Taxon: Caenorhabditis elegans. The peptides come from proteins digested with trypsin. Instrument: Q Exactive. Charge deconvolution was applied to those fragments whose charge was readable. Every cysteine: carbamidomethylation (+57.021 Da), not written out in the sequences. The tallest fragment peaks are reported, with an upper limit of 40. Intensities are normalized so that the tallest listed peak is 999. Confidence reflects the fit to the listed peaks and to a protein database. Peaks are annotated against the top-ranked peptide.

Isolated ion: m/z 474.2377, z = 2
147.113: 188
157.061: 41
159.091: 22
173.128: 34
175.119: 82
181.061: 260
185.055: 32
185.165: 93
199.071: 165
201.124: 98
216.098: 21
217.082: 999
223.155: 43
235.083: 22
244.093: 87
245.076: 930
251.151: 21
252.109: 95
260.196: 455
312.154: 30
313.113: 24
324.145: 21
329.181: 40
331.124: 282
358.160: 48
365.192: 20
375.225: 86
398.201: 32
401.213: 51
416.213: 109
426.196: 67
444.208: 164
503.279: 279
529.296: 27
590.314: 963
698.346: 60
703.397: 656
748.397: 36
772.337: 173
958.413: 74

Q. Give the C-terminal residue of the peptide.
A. Residue: lysine (K).

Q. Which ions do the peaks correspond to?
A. 147.113 (y1), 173.128 (int(LS-CO)), 201.124 (int(LS)), 216.098 (int(SGA)), 217.082 (a2), 244.093 (int(GAD)), 245.076 (b2), 260.196 (y2), 329.181 (int(LSGA)), 331.124 (int(SGAD)), 358.160 (b3), 375.225 (y3), 503.279 (y5), 590.314 (y6), 703.397 (y7)

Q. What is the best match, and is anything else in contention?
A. DELSGADIK
P(correct): 99%

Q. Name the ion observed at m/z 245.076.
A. mz=245.076; ion=b2; description=the first 2 residues (DE), charge 1+